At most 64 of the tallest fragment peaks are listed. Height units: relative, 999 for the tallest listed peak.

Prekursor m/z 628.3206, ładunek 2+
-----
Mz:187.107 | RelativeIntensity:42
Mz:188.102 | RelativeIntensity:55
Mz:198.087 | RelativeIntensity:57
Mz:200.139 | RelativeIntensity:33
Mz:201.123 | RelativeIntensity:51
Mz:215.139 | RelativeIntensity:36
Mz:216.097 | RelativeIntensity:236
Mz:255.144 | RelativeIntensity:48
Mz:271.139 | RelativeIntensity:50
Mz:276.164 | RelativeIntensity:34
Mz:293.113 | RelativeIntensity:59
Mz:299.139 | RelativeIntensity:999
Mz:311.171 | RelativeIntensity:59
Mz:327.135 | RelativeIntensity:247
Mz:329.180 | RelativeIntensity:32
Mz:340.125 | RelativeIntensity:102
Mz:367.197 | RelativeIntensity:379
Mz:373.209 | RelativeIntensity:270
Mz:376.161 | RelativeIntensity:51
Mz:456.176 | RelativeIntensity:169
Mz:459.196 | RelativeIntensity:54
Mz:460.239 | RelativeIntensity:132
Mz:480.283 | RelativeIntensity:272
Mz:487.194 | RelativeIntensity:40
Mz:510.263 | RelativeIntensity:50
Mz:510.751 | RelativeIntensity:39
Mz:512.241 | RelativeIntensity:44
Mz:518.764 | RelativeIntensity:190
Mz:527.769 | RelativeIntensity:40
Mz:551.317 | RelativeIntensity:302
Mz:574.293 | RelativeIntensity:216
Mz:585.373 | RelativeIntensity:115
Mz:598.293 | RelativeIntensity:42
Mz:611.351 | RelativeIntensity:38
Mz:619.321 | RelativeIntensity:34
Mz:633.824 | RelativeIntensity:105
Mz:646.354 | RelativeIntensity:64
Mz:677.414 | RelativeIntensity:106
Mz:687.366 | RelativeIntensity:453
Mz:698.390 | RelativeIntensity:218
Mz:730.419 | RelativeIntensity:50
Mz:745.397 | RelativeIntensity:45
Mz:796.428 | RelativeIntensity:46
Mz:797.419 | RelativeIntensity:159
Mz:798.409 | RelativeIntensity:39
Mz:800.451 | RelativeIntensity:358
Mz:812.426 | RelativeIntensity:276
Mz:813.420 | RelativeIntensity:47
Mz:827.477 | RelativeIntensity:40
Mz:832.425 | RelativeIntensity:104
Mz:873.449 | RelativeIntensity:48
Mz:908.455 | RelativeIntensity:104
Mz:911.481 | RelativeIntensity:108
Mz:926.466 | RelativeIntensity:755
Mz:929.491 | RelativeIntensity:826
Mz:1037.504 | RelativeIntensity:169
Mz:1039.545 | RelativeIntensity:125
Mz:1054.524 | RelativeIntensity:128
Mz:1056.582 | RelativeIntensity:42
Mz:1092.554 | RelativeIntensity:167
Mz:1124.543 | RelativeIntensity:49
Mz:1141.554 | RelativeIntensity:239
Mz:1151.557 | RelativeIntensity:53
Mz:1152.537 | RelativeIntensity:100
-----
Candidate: LSQNNFALGYK picked at isotope +1
Confidence: fairly high, 90%
PTMs: none | Elemental formula: C57H87N15O17 | Monoisotopic mass: 1253.6404 Da | Backbone bonds with an ion: 8 of 10 | Protein match: Non-selective voltage-gated ion channel VDAC3 (VDAC3, Q9Y277) | Location: 164-174 | Protein's organism: Homo sapiens | Order not fixed by the main ion series: G9-K11
Marked peaks: y3+ (367.197); y4+ (480.283); y5+ (551.317); y5++ (276.164); y6+ (698.390); y7+ (812.426); y8+ (926.466); y9+ (1054.524); y9++ (527.769); y10+ (1141.554); b2+ (201.123); b3+ (329.180); y9-NH3+ (1037.504); y10-NH3+ (1124.543); b3-H2O+ (311.171); precursor-NH3++ (619.321); internal-NNF (376.161)

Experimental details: Sampled organism(s): Homo sapiens. Digestion protease: trypsin. The fragments were produced by HCD.